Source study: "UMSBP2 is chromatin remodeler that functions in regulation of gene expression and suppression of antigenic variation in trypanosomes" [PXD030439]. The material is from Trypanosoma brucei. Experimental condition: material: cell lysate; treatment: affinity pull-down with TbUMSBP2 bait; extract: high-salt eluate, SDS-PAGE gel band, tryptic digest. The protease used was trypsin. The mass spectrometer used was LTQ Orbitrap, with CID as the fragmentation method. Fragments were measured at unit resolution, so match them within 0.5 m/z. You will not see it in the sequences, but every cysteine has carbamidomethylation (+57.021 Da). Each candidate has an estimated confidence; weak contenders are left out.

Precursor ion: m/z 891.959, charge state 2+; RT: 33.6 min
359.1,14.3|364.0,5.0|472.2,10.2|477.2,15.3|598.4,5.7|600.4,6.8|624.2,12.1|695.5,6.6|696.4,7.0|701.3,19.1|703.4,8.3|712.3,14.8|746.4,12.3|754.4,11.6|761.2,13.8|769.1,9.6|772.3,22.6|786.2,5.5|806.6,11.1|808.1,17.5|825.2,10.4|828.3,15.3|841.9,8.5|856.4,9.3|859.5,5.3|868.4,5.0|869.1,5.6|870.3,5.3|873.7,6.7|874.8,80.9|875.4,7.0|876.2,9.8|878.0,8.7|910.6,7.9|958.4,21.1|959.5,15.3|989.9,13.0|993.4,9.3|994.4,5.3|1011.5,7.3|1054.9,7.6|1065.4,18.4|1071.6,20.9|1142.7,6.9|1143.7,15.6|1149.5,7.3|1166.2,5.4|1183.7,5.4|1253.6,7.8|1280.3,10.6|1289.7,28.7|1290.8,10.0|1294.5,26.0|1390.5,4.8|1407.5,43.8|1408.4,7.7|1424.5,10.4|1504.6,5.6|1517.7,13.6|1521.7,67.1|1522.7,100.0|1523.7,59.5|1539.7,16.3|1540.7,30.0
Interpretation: QHDIFALADATQIDPK
Probability correct: 99%
Chemical formula: C79H123N21O26
Calculated mass: 1781.8948 Da
Intensity explained: 55%
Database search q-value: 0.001
Source protein: Succinate--CoA ligase [ADP-forming] subunit beta, mitochondrial (Tb10.6k15.3250, Q38AM2)
Residues: 342-357
Precursor neutral mass: 1781.903 Da
Stretches of unproven order: Q1-H2, D3-I4, A8-D9, P15-K16
Matched peaks: 359.1 -> y3 | 364.0 -> b3-NH3 | 472.2 -> y4 | 477.2 -> b4-NH3 | 600.4 -> y5 | 624.2 -> b5-NH3 | 701.3 -> y6 | 712.3 -> b6 | 754.4 -> y7-H2O | 772.3 -> y7 | 868.4 -> a8 | 958.4 -> y9 | 959.5 -> y9 13C | 993.4 -> b9-H2O | 1011.5 -> b9 | 1065.4 -> b10-NH3 | 1071.6 -> y10 | 1142.7 -> y11 | 1289.7 -> y12 | 1290.8 -> y12 13C | 1294.5 -> b12-NH3 | 1517.7 -> y14 | 1521.7 -> b14-H2O | 1522.7 -> b14-NH3 | 1523.7 -> b14-NH3 13C | 1539.7 -> b14